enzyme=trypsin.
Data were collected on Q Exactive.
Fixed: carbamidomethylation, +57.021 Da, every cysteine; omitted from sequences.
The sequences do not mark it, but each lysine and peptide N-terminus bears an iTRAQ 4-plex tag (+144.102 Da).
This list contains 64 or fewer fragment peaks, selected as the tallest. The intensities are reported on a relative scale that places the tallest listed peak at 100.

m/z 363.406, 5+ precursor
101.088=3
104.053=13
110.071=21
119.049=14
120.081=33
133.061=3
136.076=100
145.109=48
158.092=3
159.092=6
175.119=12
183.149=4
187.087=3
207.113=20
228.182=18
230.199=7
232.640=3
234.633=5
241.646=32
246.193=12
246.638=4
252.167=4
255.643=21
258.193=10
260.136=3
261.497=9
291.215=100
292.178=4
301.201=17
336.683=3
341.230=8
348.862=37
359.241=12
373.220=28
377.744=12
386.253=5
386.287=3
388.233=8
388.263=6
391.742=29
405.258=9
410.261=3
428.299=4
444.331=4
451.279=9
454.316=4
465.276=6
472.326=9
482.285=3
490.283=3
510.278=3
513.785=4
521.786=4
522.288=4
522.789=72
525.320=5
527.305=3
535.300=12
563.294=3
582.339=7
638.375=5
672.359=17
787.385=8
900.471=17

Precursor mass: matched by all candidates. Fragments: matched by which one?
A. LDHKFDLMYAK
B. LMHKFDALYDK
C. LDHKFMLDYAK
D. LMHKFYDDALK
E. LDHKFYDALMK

It's A: LDHKFDLMYAK.

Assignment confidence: 0.98
Identified fragments: 291.215 y1, 525.320 y3, 258.193 b1, 373.220 b2, 510.278 b3, 255.643 b3++, 391.742 b4++, 261.497 b4+++, 465.276 b5++, 522.789 b6++, 348.862 b6+++, 246.638 b3-H2O++, 513.785 b6-H2O++, 230.199 a1, 482.285 a3, 410.261 int(HK), 535.300 int(KFD), 672.359 int(DHKF), 104.053 immonium M, 110.071 immonium H, 120.081 immonium F, 136.076 immonium Y, 145.109 cleaved tag